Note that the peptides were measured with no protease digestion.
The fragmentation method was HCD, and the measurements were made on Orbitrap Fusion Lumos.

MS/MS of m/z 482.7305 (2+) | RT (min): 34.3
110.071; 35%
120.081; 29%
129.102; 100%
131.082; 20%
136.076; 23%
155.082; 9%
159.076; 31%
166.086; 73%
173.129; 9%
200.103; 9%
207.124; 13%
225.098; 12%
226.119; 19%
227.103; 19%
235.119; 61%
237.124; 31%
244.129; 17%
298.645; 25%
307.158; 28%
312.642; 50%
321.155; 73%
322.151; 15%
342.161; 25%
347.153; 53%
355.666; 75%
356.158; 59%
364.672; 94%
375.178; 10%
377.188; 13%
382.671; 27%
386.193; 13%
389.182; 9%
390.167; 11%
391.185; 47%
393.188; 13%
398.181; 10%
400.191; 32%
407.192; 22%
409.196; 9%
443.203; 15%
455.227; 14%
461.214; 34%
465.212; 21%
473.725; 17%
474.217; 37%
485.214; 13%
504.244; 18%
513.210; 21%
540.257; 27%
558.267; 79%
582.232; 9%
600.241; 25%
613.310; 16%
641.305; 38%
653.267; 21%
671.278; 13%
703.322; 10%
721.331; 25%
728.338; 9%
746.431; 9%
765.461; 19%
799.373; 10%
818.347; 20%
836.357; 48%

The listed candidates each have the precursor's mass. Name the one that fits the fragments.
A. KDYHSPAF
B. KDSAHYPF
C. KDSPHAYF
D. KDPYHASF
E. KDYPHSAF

KDYPHSAF, choice E.

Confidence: 99%
Peak assignments: immonium H = 110.07, immonium F = 120.08, internal SA-CO = 131.08, immonium Y = 136.08, internal SA = 159.08, y1 = 166.09, internal PH-CO = 207.12, internal HS = 225.10, b2-H2O = 226.12, b2-NH3 = 227.10, internal PH = 235.12, y2 = 237.12, b2 = 244.13, b5-NH3^2 = 312.64, b5^2 = 321.16, internal PHS = 322.15, b6-H2O^2 = 355.67, b6-NH3^2 = 356.16, b6^2 = 364.67, b3-H2O = 389.18, b3-NH3 = 390.17, b7-H2O^2 = 391.19, internal PHSA = 393.19, internal YPH = 398.18, b7^2 = 400.19, b3 = 407.19, y4-H2O = 443.20, y4 = 461.21, parent-H2O^2 = 473.73, parent-NH3^2 = 474.22, internal YPHS = 485.21, b4 = 504.24, internal DYPH = 513.21, y5-H2O = 540.26, y5 = 558.27, a5 = 613.31, b5 = 641.31, y6-H2O = 703.32, y6 = 721.33, b6 = 728.34, b7 = 799.37, y7-H2O = 818.35, y7 = 836.36